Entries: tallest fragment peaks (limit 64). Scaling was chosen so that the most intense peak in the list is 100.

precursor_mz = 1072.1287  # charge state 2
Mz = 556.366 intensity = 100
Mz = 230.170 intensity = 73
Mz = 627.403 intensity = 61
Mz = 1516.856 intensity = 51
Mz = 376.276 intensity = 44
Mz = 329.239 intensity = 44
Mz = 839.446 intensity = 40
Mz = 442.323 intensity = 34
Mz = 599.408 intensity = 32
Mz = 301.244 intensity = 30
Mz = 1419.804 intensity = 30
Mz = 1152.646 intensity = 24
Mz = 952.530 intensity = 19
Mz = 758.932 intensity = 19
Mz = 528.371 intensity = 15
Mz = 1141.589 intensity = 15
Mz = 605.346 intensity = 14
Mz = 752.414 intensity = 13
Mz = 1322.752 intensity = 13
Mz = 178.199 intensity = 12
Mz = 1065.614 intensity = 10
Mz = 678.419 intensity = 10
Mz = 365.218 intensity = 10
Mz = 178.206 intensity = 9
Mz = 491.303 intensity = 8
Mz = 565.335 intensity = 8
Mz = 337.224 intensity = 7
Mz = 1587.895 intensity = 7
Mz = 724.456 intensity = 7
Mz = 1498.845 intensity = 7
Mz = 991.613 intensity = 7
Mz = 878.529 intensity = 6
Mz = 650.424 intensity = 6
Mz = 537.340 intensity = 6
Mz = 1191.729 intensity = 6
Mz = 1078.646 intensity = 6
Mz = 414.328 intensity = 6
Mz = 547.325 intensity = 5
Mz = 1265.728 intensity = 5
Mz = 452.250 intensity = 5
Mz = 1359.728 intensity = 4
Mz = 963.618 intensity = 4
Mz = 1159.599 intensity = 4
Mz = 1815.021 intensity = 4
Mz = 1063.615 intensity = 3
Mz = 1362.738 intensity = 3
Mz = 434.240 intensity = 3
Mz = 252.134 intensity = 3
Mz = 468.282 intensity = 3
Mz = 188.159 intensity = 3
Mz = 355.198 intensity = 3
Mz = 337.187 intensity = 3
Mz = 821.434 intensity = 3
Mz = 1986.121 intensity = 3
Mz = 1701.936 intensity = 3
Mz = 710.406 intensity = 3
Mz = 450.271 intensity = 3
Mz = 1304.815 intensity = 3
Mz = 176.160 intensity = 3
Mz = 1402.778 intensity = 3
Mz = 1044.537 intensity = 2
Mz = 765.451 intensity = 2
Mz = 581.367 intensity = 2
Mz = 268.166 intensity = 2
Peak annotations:
mz,ion
230.170,cleaved tag
252.134,internal-PPG
268.166,internal-PGI
301.244,a1
329.239,b1
355.198,internal-PGIS
365.218,internal-PPGI
376.276,y1
414.328,a2
442.323,b2
452.250,internal-PPGIS
468.282,internal-PGISL
491.303,y2
528.371,a3
556.366,b3
565.335,internal-PPGISL
581.367,internal-PGISLI
599.408,a4
605.346,y3
627.403,b4
710.406,y11(2+)
724.456,b5
752.414,y4
758.932,y12(2+)
821.434,y5-18
839.446,y5
878.529,b7
952.530,y6
963.618,a8
991.613,b8
1063.615,precursor-17(2+)
1065.614,y7
1078.646,b9
1152.646,y8
1191.729,b10
1265.728,y9
1304.815,b11
1322.752,y10
1402.778,y11-17
1419.804,y11
1498.845,y12-18
1516.856,y12
1587.895,y13
1701.936,y14
1815.021,y15
Possible sequences:
  [+229.1629]-VLNAPPGISLISFNDK[+229.1629], 99%
Modifications: a TMT 6/10/11-plex tag on the N-terminus and a TMT 6/10/11-plex tag on K16
Precursor error: -1.2 ppm
Bonds covered: 15 of 15
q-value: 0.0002
Source protein: Alanine--glyoxylate aminotransferase (Agxt, O35423)
Organism: Mus musculus
Neutral mass: 2142.243 Da

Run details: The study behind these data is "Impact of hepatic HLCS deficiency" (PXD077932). Organism: Mus musculus. The sample: run type: fraction series; material: liver; genotype: Hlcs floxed; time: 24 h fasted; tmt mix: eGFP-injected control and iCre-injected Hlcs liver knockout; fraction: 12. Protease for the digest: trypsin. Peptides were fragmented with HCD and the spectra were recorded on Orbitrap Fusion Lumos.